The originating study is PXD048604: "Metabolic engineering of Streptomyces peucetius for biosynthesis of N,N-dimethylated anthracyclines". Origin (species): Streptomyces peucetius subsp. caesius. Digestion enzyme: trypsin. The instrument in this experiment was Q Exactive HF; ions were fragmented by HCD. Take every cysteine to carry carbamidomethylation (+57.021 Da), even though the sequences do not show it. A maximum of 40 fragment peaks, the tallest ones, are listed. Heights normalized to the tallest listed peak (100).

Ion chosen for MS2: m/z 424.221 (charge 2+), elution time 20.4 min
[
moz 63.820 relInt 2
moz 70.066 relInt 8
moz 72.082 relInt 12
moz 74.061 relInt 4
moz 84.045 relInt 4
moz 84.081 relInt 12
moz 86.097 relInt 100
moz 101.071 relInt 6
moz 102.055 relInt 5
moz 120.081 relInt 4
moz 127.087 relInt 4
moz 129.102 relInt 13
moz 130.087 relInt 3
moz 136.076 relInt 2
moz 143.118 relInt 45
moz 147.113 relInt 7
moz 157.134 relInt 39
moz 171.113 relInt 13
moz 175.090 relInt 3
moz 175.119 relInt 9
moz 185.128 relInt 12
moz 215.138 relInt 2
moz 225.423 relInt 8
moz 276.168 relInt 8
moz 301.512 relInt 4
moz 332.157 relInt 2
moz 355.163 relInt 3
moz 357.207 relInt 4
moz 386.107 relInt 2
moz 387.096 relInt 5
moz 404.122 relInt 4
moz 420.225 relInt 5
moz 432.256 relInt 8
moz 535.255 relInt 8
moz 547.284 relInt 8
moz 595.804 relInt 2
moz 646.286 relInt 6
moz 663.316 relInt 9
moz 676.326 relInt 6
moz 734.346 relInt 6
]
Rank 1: LAQDCIK (high)
Modified residues: only the fixed ones; Formula: C35H62N10O12S; Explained intensity: 58%; Cleavages seen: 5 of 6; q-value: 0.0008; Protein's organism: Streptomyces peucetius; Measured neutral mass: 846.427 Da
Identified fragments:
m/z 84.045: imm. Q-17
m/z 84.081: imm. K-17
m/z 86.097: imm. L/I
m/z 101.071: imm. Q
m/z 129.102: y1-18
m/z 130.087: y1-17
m/z 147.113: y1
m/z 157.134: a2
m/z 185.128: b2
m/z 332.157: y5^2
m/z 404.122: int(QDC)
m/z 420.225: y3
m/z 535.255: y4
m/z 646.286: y5-17
m/z 663.316: y5
m/z 734.346: y6